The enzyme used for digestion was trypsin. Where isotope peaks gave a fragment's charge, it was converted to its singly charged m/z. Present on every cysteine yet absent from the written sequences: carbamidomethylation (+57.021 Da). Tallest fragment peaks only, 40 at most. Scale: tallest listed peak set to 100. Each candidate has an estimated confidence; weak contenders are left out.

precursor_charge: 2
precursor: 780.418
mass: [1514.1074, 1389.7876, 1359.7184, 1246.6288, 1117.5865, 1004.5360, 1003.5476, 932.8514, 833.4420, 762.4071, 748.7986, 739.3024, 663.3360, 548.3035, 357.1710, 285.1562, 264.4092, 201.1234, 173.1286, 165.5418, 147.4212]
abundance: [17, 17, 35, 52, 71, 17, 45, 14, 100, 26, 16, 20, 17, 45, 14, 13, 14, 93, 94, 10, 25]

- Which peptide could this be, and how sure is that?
  * TVIENGIAVN[+0.9840]GESKK: 98%

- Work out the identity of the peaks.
  173.1286 -> a2, 201.1234 -> b2, 285.1562 -> internal-NGI, 548.3035 -> y5, 663.3360 -> y6, 762.4071 -> y7, 833.4420 -> y8, 1003.5476 -> y10, 1117.5865 -> y11, 1246.6288 -> y12, 1359.7184 -> y13

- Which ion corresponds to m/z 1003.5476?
  The peak at m/z 1003.5476 belongs to y10, i.e. the last 10 residues (GIAVNGESKK), charge 1+.

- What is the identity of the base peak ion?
  Assignment for m/z 833.4420: y8, i.e. the last 8 residues (AVNGESKK), charge 1+.

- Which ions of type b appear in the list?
  b2.

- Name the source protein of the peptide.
  CTP synthase (LOC113507725, A0A7E5X1B5, Trichoplusia ni), residues 589 to 603.